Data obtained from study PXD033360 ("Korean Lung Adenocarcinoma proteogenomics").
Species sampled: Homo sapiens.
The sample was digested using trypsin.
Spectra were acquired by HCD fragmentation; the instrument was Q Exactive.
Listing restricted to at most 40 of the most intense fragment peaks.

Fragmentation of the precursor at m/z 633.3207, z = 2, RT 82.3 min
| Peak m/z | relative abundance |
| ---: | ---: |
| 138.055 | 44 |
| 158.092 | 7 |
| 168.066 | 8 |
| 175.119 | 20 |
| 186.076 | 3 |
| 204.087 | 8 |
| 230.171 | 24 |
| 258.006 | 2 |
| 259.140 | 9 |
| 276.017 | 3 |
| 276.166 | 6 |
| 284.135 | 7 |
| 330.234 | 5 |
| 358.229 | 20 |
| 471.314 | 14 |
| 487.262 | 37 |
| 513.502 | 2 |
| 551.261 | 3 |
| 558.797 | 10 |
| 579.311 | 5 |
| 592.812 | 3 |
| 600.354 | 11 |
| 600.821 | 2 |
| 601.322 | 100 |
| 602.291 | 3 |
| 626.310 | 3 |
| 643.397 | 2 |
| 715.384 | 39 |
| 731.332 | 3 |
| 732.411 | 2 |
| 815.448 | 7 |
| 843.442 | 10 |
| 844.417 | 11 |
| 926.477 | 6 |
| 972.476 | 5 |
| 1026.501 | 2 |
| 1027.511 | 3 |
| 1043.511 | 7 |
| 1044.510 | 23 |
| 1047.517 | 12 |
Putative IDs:
1. [TMT6plex]-QIEDQM[Oxidation]TR	0.99
Modified residues: a TMT 6/10/11-plex tag on the N-terminus and oxidation on M6 | Monoisotopic mass: 1264.6284 Da | Explained intensity: 68% | Cleavages seen: 7 of 7 | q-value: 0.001 | From protein: Protein mono-ADP-ribosyltransferase PARP4 (PARP4, Q9UKK3) | Observed mass: 1264.627 Da
Fragment assignments:
ion	m/z
y1-NH3	158.09
y1	175.12
intact tag	230.17
y2-NH3	259.14
y2	276.17
a1	330.23
b1	358.23
b2	471.31
y4-CH4SO	487.26
y4	551.26
b3	600.35
precursor-CH4SO 2+	601.32
y5-CH4SO	602.29
b4	715.38
y6-CH4SO	731.33
a5	815.45
b5	843.44
y7-CH4SO	844.42
b6-CH4SO	926.48